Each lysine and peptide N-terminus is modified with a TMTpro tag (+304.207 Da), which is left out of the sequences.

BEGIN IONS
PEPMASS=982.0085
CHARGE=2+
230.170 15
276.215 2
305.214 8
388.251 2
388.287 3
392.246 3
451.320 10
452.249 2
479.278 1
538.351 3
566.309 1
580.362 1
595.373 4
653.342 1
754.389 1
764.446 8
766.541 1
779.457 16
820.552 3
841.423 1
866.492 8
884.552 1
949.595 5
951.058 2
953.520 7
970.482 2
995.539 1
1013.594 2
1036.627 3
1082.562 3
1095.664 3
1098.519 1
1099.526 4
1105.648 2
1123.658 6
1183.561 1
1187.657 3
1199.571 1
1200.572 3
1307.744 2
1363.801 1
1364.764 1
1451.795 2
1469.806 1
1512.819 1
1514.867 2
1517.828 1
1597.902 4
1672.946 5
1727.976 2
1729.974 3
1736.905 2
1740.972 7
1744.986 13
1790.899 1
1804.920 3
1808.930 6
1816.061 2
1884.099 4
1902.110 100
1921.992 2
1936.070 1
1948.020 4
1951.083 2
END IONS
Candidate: SSSSTSQETPSEK (0.90)
Mods: only the fixed ones | Calculated monoisotopic mass: 1962.0039 Da | Error: -0.7 ppm | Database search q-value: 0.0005 | Species: Mus musculus | Specificity: one end was not made by the enzyme | Order not shown by the fragments: Q7-E8, P10-S11
Explained peaks: 451.32 y(1) | 580.36 y(2) | 764.45 y(4) | 392.25 b(1) | 479.28 b(2) | 566.31 b(3) | 653.34 b(4) | 754.39 b(5) | 841.42 b(6) | 1098.52 b(8) | 1199.57 b(9) | 305.21 cleaved tag

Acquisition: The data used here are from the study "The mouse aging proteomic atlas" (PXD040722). The sample derives from Mus musculus. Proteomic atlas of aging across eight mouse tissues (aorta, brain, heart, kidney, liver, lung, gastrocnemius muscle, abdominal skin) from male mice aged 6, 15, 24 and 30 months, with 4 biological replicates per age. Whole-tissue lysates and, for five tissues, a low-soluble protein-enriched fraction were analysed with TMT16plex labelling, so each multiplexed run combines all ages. Digestion protease: trypsin. Data were collected on Orbitrap Fusion Lumos.